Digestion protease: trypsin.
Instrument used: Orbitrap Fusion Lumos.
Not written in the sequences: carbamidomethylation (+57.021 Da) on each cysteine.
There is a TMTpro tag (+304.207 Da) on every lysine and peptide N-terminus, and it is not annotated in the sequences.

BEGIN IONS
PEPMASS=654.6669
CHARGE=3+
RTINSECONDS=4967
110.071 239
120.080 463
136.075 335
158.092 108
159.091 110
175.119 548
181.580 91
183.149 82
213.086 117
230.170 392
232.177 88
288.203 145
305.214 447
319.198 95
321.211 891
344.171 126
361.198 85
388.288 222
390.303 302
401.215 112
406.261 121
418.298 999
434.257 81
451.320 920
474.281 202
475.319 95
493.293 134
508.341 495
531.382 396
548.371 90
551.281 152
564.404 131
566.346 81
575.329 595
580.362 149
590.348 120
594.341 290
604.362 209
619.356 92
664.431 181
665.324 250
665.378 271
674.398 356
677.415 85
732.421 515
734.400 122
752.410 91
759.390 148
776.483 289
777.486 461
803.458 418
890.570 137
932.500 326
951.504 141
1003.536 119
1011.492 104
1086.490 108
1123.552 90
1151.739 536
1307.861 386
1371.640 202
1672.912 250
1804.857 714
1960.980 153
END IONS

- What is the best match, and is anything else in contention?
  - TSTASSGDNYVTLWR	very strong, 99%

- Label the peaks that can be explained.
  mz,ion
136.075,imm Y
158.092,y1-17
159.091,imm W
175.119,y1
305.214,cleaved tag
344.171,y2-17
361.198,y2
401.215,internal-TLW
406.261,b1
474.281,y3
493.293,b2
566.346,a3
575.329,y4
594.341,b3
665.378,b4
674.398,y5
734.400,b5-18
752.410,b5
951.504,y7
1011.492,b8
1123.552,y9

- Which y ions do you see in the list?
  y1, y2, y3, y4, y5, y7 and y9.

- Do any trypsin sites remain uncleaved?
  It has none.

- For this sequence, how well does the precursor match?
  The calculated m/z is 654.6678, so the error is -1.3 ppm.

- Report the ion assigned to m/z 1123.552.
  mz=1123.552; ion=y9; description=the last 9 residues (GDNYVTLWR), charge 1+